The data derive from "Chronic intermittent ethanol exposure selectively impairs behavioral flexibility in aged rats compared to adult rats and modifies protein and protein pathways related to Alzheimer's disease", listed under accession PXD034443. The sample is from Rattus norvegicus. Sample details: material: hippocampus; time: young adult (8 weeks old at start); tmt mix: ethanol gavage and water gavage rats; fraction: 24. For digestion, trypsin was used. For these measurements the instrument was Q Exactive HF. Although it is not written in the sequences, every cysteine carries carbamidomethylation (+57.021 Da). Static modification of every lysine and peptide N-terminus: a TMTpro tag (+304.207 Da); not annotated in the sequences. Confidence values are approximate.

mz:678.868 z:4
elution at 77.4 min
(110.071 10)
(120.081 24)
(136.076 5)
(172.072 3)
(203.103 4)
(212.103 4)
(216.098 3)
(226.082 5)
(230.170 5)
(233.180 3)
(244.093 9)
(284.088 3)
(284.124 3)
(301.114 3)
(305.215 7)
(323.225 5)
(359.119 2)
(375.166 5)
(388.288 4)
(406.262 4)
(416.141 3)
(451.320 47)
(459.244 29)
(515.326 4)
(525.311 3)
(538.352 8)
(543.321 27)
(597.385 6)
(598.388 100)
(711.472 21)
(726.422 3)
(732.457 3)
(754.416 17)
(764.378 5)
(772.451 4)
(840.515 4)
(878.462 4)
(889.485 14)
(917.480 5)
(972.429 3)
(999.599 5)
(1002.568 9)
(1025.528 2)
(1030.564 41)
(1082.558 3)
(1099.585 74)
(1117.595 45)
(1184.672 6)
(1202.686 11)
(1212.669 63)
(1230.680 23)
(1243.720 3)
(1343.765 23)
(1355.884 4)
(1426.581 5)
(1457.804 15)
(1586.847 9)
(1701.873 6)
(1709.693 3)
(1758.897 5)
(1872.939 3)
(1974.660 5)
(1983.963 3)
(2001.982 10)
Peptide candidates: {"THPNYISIINEDGNEIFK": "confident"}
Mods: only the fixed ones
Chemical formula: C110[13C]14H192N26[15N]4O37
Matched intensity: 88%
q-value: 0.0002
Protein: Glutamate carboxypeptidase 2 (Folh1, P70627)
Location: 125-142
Measured neutral mass: 2711.443 Da
Matched peaks: 598.388 -> y2, 1099.585 -> b7-H2O, 1212.669 -> b8-H2O, 451.320 -> y1, 1117.595 -> b7, 1030.564 -> b6, 459.244 -> b5(2+), 543.321 -> b2, 120.081 -> imm. F, 1343.765 -> b9, 1230.680 -> b8, 711.472 -> y3, 754.416 -> b4, 1457.804 -> b10, 889.485 -> y13-H2O(2+), 1202.686 -> a8, 2001.982 -> b15, 110.071 -> imm. H, 1586.847 -> b11, 1002.568 -> a6, 244.093 -> internal NE, 305.215 -> intact tag, 1701.873 -> b12, 226.082 -> internal NE-H2O, 1758.897 -> b13, 136.076 -> imm. Y, 917.480 -> b5, 375.166 -> internal PNY, 840.515 -> y4, 212.103 -> internal PN, 406.262 -> b1, 515.326 -> a2, 301.114 -> internal GNE, 416.141 -> internal NEDG, 216.098 -> internal NE-CO, 1872.939 -> b14, 1983.963 -> b15-H2O, 172.072 -> internal GN, 726.422 -> a4, 525.311 -> b2-H2O, 359.119 -> internal NED